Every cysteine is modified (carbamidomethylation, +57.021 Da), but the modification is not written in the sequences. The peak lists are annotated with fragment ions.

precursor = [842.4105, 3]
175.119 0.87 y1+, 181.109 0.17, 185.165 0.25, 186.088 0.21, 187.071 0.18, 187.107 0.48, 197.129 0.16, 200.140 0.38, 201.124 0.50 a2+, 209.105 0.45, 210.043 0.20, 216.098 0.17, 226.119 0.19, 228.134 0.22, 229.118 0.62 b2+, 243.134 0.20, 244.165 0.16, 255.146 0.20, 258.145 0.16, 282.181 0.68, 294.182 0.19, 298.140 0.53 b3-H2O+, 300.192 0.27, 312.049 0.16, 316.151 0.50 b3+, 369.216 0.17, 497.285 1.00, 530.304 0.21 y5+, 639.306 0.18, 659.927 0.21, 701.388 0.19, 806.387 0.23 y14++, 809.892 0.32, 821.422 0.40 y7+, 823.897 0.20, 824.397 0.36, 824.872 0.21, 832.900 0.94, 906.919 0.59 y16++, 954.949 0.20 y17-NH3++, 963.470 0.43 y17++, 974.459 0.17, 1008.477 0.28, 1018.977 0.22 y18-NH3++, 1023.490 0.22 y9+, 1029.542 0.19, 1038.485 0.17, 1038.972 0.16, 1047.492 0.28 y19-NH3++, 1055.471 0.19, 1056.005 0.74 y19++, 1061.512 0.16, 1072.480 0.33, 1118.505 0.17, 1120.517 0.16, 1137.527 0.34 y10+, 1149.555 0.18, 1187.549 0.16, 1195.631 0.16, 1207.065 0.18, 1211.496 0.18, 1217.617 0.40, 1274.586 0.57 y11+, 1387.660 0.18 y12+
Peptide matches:
  LDSVGQISNSHLHNSDQYGLNAR - 99%
Mods: none | Theoretical neutral mass: 2524.2055 Da | Mass error: +1.7 ppm | Bonds covered: 13 of 22 | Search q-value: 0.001 | Taxon: Caenorhabditis elegans | Residues the ladder does not order: L1-D2, G5-Q6, S8-N9, S10-H11, S15-D16, Q17-Y18, G19-A22

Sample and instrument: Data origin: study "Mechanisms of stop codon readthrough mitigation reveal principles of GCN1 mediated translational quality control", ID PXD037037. The study covers Caenorhabditis elegans and Homo sapiens. Proteins were cut into peptides with trypsin. The mass spectrometer used was Q Exactive HF, with HCD as the fragmentation method.